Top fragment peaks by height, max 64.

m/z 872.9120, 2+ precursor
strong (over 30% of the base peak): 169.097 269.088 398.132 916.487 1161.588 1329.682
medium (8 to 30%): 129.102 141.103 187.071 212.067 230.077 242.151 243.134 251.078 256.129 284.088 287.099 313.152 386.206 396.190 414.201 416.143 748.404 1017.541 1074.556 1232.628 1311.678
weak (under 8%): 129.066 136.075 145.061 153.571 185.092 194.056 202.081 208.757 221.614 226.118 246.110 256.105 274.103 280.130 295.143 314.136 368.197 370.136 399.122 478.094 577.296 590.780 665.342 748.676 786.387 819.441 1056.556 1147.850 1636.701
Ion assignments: y7 (748.404) | y8 (819.441) | y9 (916.487) | y10 (1017.541) | y11 (1074.556) | y12 (1161.588) | y13 (1232.628) | y14 (1329.682) | y14 2+ (665.342) | b2 (230.077) | b3 (287.099) | b4 (416.143) | y2-H2O (242.151) | y2-NH3 (243.134) | y11-H2O (1056.556) | y14-H2O (1311.678) | b2-H2O (212.067) | b3-H2O (269.088) | b4-H2O (398.132) | b4-NH3 (399.122) | a2 (202.081) | AG internal (129.066) | PA-CO internal (141.103) | SG internal (145.061) | PA internal (169.097) | GE internal (187.071) | PAG internal (226.118) | SGT internal (246.110) | PAS internal (256.129) | SGE internal (274.103) | PASG internal (313.152) | PASGT internal (414.201)
Proposed sequence: (fo)-NSGEPASGTPAGRSSTQL
Conf.: good
Mods: formylation on the N-terminus; Monoisotopic mass: 1743.8024 Da; Matched intensity: 79%; Protein match: Uncharacterized protein (NITMOv2_4476, A0A0K2GIT2); Protein positions: 77-94; Stretches of unproven order: N1-S2, G12-L18

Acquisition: Species: Nitrospira moscoviensis. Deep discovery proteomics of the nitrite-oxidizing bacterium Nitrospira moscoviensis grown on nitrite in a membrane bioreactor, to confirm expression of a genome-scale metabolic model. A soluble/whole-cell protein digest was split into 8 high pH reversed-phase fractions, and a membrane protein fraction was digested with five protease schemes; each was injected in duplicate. The sample: strain: M-1; genome: NZ_CP011801.1; material: cells; medium: NOB mineral salts medium with nitrite; setting: membrane bioreactor, steady state; extract: membrane protein fraction (DDM solubilised). The protease here was chymotrypsin. Mass spectrometer used: Q Exactive.